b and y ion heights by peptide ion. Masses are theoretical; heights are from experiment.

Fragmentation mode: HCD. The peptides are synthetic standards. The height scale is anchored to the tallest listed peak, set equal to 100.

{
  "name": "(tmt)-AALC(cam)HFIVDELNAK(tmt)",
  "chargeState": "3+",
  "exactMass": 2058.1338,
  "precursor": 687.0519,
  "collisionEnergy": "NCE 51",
  "mz_array": [301.207, 372.244, 376.276, 391.713, 447.313, 465.247, 485.328, 561.356, 645.359, 674.440, 782.418, 803.482],
  "intensity_array": [34, 100, 19, 14, 13, 2, 96, 8, 81, 3, 5, 1],
  "label": ["b1", "b2", "y1", "b5²⁺", "y2", "b6²⁺", "b3", "y3", "b4", "y4", "b5", "y5"]
}

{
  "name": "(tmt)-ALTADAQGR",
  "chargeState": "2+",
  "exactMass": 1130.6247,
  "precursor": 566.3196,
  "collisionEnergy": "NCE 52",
  "mz_array": [175.119, 232.140, 301.207, 360.199, 414.291, 431.236, 515.339, 546.263, 586.376, 617.300, 701.403, 718.348, 772.440, 831.432],
  "intensity_array": [69, 22, 87, 6, 44, 100, 35, 5, 14, 4, 59, 6, 3, 4],
  "label": ["y1", "y2", "b1", "y3", "b2", "y4", "b3", "y5", "b4", "y6", "b5", "y7", "b6", "y8"]
}

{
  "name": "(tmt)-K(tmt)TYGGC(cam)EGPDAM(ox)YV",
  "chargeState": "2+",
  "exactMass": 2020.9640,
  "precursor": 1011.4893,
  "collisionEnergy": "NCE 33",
  "mz_array": [281.150, 428.185, 587.428, 627.831, 656.342, 688.476, 704.868, 711.302, 762.382, 768.323, 797.900, 851.539, 871.418, 908.561, 952.950, 965.582, 1125.613, 1254.655, 1311.677, 1523.756, 1594.794],
  "intensity_array": [6, 4, 7, 14, 17, 3, 3, 3, 100, 2, 58, 4, 26, 3, 5, 3, 3, 9, 7, 5, 2],
  "label": ["y2", "y3", "b1", "b7²⁺", "b8²⁺", "b2", "b9²⁺", "y6", "b10²⁺", "y7", "b11²⁺", "b3", "b12²⁺", "b4", "b13²⁺", "b5", "b6", "b7", "b8", "b10", "b11"]
}

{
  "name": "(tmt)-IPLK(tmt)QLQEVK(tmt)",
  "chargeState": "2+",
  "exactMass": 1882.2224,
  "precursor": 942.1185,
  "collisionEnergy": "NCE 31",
  "mz_array": [343.254, 376.276, 475.344, 553.391, 604.387, 665.927, 704.950, 732.445, 754.484, 770.995, 845.529, 973.588, 1038.708, 1151.792, 1279.850, 1330.846, 1408.893, 1540.983],
  "intensity_array": [47, 19, 9, 3, 5, 2, 6, 5, 6, 100, 4, 7, 4, 3, 4, 3, 7, 41],
  "label": ["b1", "y1", "y2", "b3", "y3", "y7²⁺", "b8²⁺", "y4", "b9²⁺", "y9²⁺", "y5", "y6", "b5", "b6", "b7", "y7", "b8", "y9"]
}

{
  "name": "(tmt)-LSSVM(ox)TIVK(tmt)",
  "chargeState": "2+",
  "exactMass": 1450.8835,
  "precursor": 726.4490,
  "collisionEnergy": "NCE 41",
  "mz_array": [343.254, 376.276, 430.286, 475.344, 517.318, 616.387, 689.476, 763.422, 864.470, 977.554, 1076.622],
  "intensity_array": [69, 100, 52, 61, 77, 50, 27, 7, 6, 2, 1],
  "label": ["b1", "y1", "b2", "y2", "b3", "b4", "y4", "b5", "b6", "b7", "b8"]
}

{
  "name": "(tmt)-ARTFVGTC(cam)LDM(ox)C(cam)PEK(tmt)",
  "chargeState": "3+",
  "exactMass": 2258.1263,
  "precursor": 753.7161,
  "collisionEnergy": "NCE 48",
  "mz_array": [229.158, 279.682, 301.207, 301.689, 353.216, 376.276, 402.750, 431.261, 457.308, 481.785, 505.318, 558.356, 561.800, 602.371, 618.342, 675.856, 705.424, 762.402, 804.493, 861.514, 962.562, 1122.593, 1350.704],
  "intensity_array": [9, 6, 16, 6, 7, 100, 4, 10, 10, 12, 45, 4, 15, 70, 3, 17, 7, 8, 3, 6, 4, 3, 4],
  "label": ["b2²⁺", "b3²⁺", "b1", "y3²⁺", "b4²⁺", "y1", "b5²⁺", "b6²⁺", "b2", "b7²⁺", "y2", "b3", "b8²⁺", "y3", "b9²⁺", "b10²⁺", "b4", "y4", "b5", "b6", "b7", "b8", "b10"]
}

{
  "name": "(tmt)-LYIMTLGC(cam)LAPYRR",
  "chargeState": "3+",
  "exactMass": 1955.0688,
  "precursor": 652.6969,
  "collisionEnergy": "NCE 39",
  "mz_array": [175.119, 296.172, 331.690, 343.254, 388.232, 468.248, 496.758, 506.318, 591.336, 619.402, 662.373, 669.344, 725.887, 750.442, 775.457, 851.490, 891.486, 935.488, 964.574, 1021.595, 1181.626],
  "intensity_array": [20, 5, 3, 100, 2, 2, 2, 13, 6, 16, 4, 2, 1, 11, 2, 9, 2, 1, 2, 3, 1],
  "label": ["y1", "y4²⁺", "y5²⁺", "b1", "y6²⁺", "y7²⁺", "y8²⁺", "b2", "y4", "b3", "y5", "y11²⁺", "y12²⁺", "b4", "y6", "b5", "b13²⁺", "y7", "b6", "b7", "b8"]
}

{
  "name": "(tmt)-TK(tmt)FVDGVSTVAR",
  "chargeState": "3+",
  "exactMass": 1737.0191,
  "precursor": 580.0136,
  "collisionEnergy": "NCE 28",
  "mz_array": [175.119, 331.218, 344.742, 418.276, 467.810, 525.323, 533.304, 553.834, 603.368, 632.373, 646.884, 689.394, 697.408, 704.411, 746.942, 782.461, 804.421, 903.489, 1050.558],
  "intensity_array": [33, 2, 13, 15, 26, 100, 8, 12, 14, 3, 5, 44, 13, 5, 7, 11, 10, 3, 2],
  "label": ["y1", "b1", "b2²⁺", "b3²⁺", "b4²⁺", "b5²⁺", "y5", "b6²⁺", "b7²⁺", "y6", "b8²⁺", "y7", "b9²⁺", "y11²⁺", "b10²⁺", "b11²⁺", "y8", "y9", "y10"]
}

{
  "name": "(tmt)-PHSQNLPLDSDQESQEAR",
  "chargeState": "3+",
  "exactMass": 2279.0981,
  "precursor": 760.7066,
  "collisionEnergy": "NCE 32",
  "mz_array": [175.119, 232.645, 246.156, 276.161, 340.190, 375.199, 397.211, 453.753, 464.282, 502.280, 503.257, 551.314, 558.822, 590.289, 616.335, 679.372, 687.810, 717.365, 719.332, 744.352, 793.415, 847.390, 906.500, 962.417, 1049.449, 1164.476, 1277.560, 1374.613],
  "intensity_array": [3, 1, 5, 1, 10, 3, 100, 42, 7, 7, 2, 4, 2, 9, 4, 3, 17, 2, 7, 1, 16, 8, 23, 5, 11, 13, 4, 18],
  "label": ["y1", "b2²⁺", "y2", "b3²⁺", "b4²⁺", "y3", "b5²⁺", "b6²⁺", "b2", "b7²⁺", "y4", "b3", "b8²⁺", "y5", "b9²⁺", "b4", "y12²⁺", "b11²⁺", "y6", "y13²⁺", "b5", "y7", "b6", "y8", "y9", "y10", "y11", "y12"]
}